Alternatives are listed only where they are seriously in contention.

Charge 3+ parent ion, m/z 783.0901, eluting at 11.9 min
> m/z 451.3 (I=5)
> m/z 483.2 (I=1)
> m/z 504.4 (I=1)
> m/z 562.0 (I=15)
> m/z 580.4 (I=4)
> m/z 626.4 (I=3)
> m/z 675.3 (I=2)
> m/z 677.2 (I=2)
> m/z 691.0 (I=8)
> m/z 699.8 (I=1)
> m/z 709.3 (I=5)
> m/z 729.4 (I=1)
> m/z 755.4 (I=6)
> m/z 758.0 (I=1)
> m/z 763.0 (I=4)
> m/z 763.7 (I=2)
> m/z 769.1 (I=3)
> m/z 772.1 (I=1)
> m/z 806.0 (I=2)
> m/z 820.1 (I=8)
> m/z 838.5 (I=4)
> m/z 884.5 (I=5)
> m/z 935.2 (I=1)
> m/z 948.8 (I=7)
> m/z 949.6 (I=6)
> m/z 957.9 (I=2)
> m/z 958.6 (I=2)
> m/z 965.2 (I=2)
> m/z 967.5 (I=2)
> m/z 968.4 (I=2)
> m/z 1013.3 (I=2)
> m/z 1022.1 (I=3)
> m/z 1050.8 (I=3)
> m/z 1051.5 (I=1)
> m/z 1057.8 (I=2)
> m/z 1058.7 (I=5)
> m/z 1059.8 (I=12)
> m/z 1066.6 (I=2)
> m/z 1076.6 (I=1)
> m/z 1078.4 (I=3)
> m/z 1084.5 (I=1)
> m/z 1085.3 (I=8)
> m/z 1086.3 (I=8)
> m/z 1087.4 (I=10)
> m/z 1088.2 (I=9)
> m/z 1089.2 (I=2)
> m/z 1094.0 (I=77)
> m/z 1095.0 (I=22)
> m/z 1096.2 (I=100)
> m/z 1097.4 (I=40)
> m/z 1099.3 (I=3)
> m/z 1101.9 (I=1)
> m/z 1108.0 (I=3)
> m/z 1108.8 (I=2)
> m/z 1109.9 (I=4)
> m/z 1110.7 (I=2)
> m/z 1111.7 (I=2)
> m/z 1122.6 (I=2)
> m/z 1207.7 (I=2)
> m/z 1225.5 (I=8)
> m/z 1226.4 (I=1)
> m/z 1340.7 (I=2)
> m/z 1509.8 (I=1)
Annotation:
451.3  y1 +K(+304.21)
580.4  y2 +E
709.3  y3 +E
838.5  y4 +E
967.5  y5 +E
1225.5  y7 +EE
1340.7  y8 +D
1122.6  b4
562.0  b4²⁺
626.4  b5²⁺ +E
691.0  b6²⁺ +E
1509.8  b7 +E
755.4  b7²⁺
820.1  b8²⁺ +E
884.5  b9²⁺ +E
1226.4  y7 iso1
Ranked matches:
- (+304.21)-NK(+304.21)RDEEEEEEK(+304.21) [0.99]
Intensity explained: 17%
Bond coverage: 8 of 10
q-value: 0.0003
Measured neutral mass: 2346.248 Da

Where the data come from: The sample comes from Mus musculus. Proteolytic enzyme: trypsin. How were the spectra acquired? On Orbitrap Eclipse, using CID. MS2 resolution: low (0.5 m/z tolerance).